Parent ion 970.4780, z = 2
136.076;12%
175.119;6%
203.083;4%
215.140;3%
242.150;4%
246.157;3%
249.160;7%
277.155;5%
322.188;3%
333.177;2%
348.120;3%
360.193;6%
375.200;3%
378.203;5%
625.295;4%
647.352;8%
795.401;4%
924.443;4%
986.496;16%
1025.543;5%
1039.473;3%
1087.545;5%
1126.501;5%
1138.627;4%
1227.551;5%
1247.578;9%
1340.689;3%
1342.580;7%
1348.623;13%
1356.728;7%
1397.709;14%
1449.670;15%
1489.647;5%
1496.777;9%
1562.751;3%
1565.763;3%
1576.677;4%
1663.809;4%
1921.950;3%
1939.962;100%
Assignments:
175.119 → y1
986.496 → y8
1087.545 → y9
1247.578 → y10
1348.623 → y11
1449.670 → y12
1562.751 → y13
1663.809 → y14
277.155 → b2
378.203 → b3
360.193 → b3-H2O
249.160 → a2
1939.962 → p
136.076 → Y immonium
Candidates, best first:
1) YITLTTC[+57.0215]TPVYTSTYR 99%
Chemical formula: C87H134N20O28S; Precursor error: +0.9 ppm; Backbone bonds with an ion: 8 of 15; Taxon: Streptomyces rimosus; Order not fixed by the main ion series: Y1-I2, P9-Y15

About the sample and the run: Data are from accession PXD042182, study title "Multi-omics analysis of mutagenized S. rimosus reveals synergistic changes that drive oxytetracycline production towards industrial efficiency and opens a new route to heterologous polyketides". Sample origin: Streptomyces rimosus subsp. rimosus. Sample details: material: cells. Proteins were cut into peptides with trypsin. MS instrument: Q Exactive HF. Multiply charged fragments may be listed at their singly charged m/z, since the data were charge-deconvoluted.